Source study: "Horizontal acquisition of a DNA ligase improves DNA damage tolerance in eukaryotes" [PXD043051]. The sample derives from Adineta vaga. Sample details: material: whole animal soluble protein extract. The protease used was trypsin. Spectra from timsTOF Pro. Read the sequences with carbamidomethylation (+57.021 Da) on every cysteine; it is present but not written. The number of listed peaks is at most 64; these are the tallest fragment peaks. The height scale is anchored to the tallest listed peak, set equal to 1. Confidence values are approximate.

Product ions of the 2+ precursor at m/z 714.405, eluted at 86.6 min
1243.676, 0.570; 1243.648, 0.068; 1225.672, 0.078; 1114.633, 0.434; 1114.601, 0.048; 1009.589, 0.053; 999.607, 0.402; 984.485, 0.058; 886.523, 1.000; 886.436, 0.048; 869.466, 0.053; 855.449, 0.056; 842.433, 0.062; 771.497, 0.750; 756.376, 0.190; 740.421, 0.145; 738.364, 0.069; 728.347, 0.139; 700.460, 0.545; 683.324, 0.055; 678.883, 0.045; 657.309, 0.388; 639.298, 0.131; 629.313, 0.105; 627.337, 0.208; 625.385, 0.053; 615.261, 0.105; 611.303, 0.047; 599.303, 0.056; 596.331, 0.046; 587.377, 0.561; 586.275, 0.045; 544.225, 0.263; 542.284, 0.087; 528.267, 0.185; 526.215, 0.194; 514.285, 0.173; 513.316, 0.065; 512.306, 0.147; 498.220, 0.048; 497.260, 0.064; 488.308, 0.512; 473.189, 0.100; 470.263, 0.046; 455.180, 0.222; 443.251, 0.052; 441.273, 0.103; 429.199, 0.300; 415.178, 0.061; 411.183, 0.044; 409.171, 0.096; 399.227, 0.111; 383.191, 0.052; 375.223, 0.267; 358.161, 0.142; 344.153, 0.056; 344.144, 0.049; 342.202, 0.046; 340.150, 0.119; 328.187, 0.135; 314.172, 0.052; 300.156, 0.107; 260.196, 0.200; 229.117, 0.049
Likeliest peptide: AIEDLDALVLDIK, 99%
Formula: C64H110N14O22
Theoretical neutral mass: 1426.7919 Da
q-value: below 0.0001
Observed mass: 1426.795 Da
Fragment ions: 229.12 = internal DL; 260.20 = y2; 300.16 = internal LDA; 314.17 = b3; 328.19 = internal VLD; 340.15 = internal IED-H2O; 342.20 = internal LDI; 344.14 = internal DLD; 358.16 = internal IED; 375.22 = y3; 411.18 = b4-H2O; 429.20 = b4; 441.27 = internal LVLD; 473.19 = internal EDLD; 488.31 = y4; 514.29 = a5; 542.28 = b5; 587.38 = y5; 629.31 = a6; 639.30 = b6-H2O; 657.31 = b6; 678.88 = y12²⁺; 700.46 = y6; 728.35 = b7; 771.50 = y7; 886.52 = y8; 999.61 = y9; 1114.63 = y10; 1225.67 = y11-H2O; 1243.68 = y11